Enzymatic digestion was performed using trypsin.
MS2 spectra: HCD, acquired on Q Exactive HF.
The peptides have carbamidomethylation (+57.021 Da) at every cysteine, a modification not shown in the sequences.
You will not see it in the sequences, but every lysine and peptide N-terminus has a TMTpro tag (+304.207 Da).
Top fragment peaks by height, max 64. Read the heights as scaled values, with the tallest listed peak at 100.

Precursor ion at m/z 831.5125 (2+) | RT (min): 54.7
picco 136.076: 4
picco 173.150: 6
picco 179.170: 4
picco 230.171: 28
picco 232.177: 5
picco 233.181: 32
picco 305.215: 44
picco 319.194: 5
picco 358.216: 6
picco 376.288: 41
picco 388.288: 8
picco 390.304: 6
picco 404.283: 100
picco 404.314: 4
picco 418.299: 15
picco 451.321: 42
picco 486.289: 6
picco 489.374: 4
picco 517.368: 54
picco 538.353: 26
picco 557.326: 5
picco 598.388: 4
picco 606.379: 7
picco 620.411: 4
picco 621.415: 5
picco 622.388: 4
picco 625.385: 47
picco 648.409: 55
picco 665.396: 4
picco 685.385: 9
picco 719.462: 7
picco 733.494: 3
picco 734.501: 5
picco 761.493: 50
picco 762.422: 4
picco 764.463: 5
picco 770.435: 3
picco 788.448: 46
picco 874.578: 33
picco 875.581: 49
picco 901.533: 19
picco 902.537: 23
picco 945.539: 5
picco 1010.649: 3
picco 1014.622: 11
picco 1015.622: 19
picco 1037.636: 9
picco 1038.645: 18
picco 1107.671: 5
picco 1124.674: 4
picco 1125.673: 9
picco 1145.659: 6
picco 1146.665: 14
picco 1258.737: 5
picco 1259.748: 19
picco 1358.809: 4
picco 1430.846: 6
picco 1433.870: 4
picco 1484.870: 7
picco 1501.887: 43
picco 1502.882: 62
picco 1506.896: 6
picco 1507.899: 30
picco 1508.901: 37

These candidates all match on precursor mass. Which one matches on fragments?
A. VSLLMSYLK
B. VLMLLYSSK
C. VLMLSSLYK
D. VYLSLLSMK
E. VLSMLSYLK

Candidate B, VLMLLYSSK. The counts of b and y ions that match are 4 for A, 15 for B, 9 for C, 3 for D and 5 for E.

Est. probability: 99%
Assignments: y1 = 451.32, y2 = 538.35, y3 = 625.39, y4 = 788.45, y5 = 901.53, y6 = 1014.62, y7 = 1145.66, y8 = 1258.74, b1 = 404.28, b2 = 517.37, b3 = 648.41, b4 = 761.49, b5 = 874.58, b6 = 1037.64, b7 = 1124.67, y4-H2O = 770.44, a1 = 376.29, a2 = 489.37, a3 = 620.41, a4 = 733.49, int. LML = 358.22, imm Y = 136.08, whole tag = 305.22